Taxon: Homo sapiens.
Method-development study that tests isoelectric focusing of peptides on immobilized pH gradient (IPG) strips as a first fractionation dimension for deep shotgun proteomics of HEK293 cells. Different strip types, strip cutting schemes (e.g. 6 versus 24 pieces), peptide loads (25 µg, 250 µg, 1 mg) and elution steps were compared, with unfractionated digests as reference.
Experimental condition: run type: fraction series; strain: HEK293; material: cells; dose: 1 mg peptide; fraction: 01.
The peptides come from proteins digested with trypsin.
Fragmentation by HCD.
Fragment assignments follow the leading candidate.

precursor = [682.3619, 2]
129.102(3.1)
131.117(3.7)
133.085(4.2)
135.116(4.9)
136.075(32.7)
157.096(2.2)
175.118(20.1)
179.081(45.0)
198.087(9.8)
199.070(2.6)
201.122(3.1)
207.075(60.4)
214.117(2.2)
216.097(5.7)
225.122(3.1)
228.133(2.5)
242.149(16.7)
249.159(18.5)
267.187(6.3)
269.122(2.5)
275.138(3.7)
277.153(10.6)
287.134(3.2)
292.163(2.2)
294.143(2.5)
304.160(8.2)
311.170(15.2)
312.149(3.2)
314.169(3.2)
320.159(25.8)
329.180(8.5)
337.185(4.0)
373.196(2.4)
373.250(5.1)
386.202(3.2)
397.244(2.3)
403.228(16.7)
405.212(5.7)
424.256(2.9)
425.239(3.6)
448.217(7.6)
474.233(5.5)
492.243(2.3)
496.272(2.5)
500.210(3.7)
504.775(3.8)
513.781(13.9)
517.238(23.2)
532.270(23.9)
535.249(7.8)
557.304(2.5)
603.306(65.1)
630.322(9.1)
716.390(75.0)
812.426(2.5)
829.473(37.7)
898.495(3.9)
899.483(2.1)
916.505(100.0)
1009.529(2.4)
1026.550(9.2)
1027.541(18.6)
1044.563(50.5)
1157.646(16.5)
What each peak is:
| m/z | ion |
|---|---|
| 175.118 | y1 +R |
| 304.160 | y2 +E |
| 403.228 | y3 +V |
| 532.270 | y4 +E |
| 603.306 | y5 +A |
| 716.390 | y6 +L |
| 829.473 | y7 +L |
| 916.505 | y8 +S |
| 1044.563 | y9 +Q |
| 1157.646 | y10 +L |
| 207.075 | b1 +[Carbamyl]-Y |
| 320.159 | b2 +L |
| 448.217 | b3 +Q |
| 535.249 | b4 +S |
| 287.134 | y2-17 |
| 386.202 | y3-17 |
| 898.495 | y8-18 |
| 899.483 | y8-17 |
| 1026.550 | y9-18 |
| 1027.541 | y9-17 |
| 513.781 | y9-18^2 |
| 517.238 | b4-18 |
| 630.322 | b5-18 |
| 179.081 | a1 |
| 292.163 | a2 |
| 198.087 | internal-QS-18 |
| 201.122 | internal-SL |
| 216.097 | internal-QS |
| 242.149 | internal-LQ |
| 311.170 | internal-LQS-18 |
| 314.169 | internal-LAE |
| 329.180 | internal-LQS |
| 136.075 | immonium Y |
Best hit: [Carbamyl]-YLQSLLAEVER
Probability correct: 99%
Modifications: carbamylation on the N-terminus | Chemical formula: C60H98N16O20 | Precursor error: -3.7 ppm | Matched intensity: 85% | Protein match: Luc7-like protein 3 (LUC7L3, O95232) | Position in protein: 88-98 | Order taken from the database: none